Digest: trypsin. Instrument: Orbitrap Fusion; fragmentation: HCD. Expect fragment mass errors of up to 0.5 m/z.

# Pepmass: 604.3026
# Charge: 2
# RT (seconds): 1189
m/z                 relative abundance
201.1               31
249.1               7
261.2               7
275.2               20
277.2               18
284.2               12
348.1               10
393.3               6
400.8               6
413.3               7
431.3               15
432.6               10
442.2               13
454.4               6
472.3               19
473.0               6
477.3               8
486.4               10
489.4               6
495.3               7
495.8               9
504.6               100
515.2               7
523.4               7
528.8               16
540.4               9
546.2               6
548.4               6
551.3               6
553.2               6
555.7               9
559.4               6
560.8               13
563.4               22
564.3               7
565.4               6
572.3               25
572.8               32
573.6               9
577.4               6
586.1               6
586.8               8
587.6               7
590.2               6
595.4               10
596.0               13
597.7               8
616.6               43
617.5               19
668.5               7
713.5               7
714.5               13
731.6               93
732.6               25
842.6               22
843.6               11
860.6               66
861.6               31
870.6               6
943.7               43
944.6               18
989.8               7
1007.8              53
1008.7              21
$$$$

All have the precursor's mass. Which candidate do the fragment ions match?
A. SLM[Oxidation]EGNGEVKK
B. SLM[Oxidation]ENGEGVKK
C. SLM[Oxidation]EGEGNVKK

Which one? B, SLM[Oxidation]ENGEGVKK.

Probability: 0.99
Explained peaks: 275.2 is y2 | 431.3 is y4 | 731.6 is y7 | 860.6 is y8 | 1007.8 is y9 | 504.6 is y9(2+) | 201.1 is b2 | 348.1 is b3 | 477.3 is b4 | 713.5 is y7-18 | 714.5 is y7-17 | 842.6 is y8-18 | 563.4 is a5 | 595.4 is p-18(2+) | 732.6 is y7+i | 843.6 is y8-18+i | 861.6 is y8+i | 1008.7 is y9+i